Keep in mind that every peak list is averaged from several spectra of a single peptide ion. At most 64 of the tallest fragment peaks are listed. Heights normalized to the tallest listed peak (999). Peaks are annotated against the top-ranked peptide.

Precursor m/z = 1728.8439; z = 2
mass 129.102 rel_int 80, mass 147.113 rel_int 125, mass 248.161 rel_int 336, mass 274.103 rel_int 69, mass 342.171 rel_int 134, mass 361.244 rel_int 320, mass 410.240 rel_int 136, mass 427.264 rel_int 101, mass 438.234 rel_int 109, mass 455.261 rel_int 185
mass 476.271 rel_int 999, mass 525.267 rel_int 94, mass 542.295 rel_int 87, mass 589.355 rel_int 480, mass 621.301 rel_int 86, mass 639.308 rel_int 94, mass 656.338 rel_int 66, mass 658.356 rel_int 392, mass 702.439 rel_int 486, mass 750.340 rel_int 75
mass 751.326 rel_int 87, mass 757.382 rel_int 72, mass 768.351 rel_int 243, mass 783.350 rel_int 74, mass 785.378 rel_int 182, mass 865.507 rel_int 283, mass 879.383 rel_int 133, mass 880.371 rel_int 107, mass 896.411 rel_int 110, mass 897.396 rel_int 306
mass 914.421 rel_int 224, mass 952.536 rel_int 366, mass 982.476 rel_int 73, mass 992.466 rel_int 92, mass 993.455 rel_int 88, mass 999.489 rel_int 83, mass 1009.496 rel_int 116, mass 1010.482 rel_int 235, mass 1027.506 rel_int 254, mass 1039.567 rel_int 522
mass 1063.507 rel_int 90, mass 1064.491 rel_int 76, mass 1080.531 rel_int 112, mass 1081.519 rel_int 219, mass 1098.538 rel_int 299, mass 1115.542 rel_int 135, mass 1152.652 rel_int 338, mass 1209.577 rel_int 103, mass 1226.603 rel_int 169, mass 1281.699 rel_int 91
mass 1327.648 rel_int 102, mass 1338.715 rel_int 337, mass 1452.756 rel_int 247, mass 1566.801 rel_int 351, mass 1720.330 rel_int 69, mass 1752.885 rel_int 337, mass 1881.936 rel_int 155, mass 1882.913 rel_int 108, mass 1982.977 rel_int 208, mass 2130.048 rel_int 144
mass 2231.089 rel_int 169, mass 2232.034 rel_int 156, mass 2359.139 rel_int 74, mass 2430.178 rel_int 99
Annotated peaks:
m/z 147.113: y1 +K
m/z 248.161: y2 +T
m/z 361.244: y3 +I
m/z 476.271: y4 +D
m/z 589.355: y5 +I
m/z 702.439: y6 +L
m/z 865.507: y7 +Y
m/z 952.536: y8 +S
m/z 1039.567: y9 +S
m/z 1152.652: y10 +L
m/z 1281.699: y11 +E
m/z 1338.715: y12 +G
m/z 1452.756: y13 +N
m/z 1566.801: y14 +N
m/z 1752.885: y15 +W
m/z 1881.936: y16 +E
m/z 1982.977: y17 +T
m/z 2130.048: y18 +F
m/z 2231.089: y19 +T
m/z 2359.139: y20 +Q
m/z 2430.178: y21 +A
m/z 455.261: b5
m/z 542.295: b6 +S
m/z 656.338: b7 +N
m/z 785.378: b8 +E
m/z 914.421: b9 +E
m/z 1027.506: b10 +L
m/z 1098.538: b11 +A
m/z 1226.603: b12 +Q
m/z 1327.648: b13 +T
m/z 129.102: y1-18
m/z 438.234: b5-17
m/z 525.267: b6-17
m/z 639.308: b7-17
m/z 768.351: b8-17
m/z 896.411: b9-18
m/z 897.396: b9-17
m/z 1009.496: b10-18
m/z 1010.482: b10-17
m/z 1080.531: b11-18
m/z 1081.519: b11-17
m/z 1209.577: b12-17
m/z 427.264: a5
m/z 757.382: a8
m/z 1720.330: precursor-17^2+
m/z 1882.913: y16 isotope
Suggested sequence: GGLNLSNEELAQTFTEWNNGELSSYLIDITK
Probability correct: 99%
Elemental formula: C152H234N38O54
Monoisotopic mass: 3455.6733 Da
Explained intensity: 83%
Order not shown by the fragments: G1-L5

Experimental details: Source species: Escherichia coli. Ions fragmented via HCD.